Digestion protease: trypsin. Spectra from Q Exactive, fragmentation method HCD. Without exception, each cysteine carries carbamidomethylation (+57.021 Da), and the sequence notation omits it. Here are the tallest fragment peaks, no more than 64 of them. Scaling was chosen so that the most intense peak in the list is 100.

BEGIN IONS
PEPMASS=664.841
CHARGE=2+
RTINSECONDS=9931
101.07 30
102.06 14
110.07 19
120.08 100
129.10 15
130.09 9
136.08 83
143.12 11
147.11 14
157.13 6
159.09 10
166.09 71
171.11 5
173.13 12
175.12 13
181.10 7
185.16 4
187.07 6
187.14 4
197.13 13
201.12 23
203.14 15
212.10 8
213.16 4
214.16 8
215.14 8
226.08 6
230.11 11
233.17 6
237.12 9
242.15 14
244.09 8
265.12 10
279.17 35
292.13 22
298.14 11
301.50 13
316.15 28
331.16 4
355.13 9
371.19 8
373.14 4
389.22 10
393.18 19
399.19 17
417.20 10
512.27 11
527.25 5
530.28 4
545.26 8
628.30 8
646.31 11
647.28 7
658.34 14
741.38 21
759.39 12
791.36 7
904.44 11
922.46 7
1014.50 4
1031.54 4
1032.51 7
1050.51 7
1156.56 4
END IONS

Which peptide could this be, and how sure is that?
ISDLTQTYQLF
Est. probability: 0.98

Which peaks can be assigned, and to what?
- 101.07: Q immonium
- 120.08: F immonium
- 136.08: Y immonium
- 166.09: y1
- 173.13: a2
- 187.14: internal LT-CO
- 197.13: internal LT-H2O
- 201.12: b2
- 212.10: internal TQ-H2O
- 214.16: internal QL-CO
- 215.14: internal LT
- 230.11: internal TQ
- 237.12: internal TY-CO
- 242.15: internal QL
- 265.12: internal TY
- 279.17: y2
- 292.13: internal YQ
- 298.14: b3-H2O
- 316.15: b3
- 331.16: internal TQT
- 389.22: y3-H2O
- 393.18: internal QTY
- 417.20: internal SDLT
- 512.27: b5-H2O
- 530.28: b5
- 658.34: b6
- 741.38: b7-H2O
- 759.39: b7
- 904.44: b8-H2O
- 922.46: b8
- 1032.51: b9-H2O
- 1050.51: b9

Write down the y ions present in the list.
y1 and y2.

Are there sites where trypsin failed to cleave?
It has none.

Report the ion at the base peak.
m/z 120.08 is F immonium: the immonium ion of phenylalanine.

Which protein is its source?
Cullin-4A (CUL4A, A0A8V0YR74, Gallus gallus), residues 320 to 330.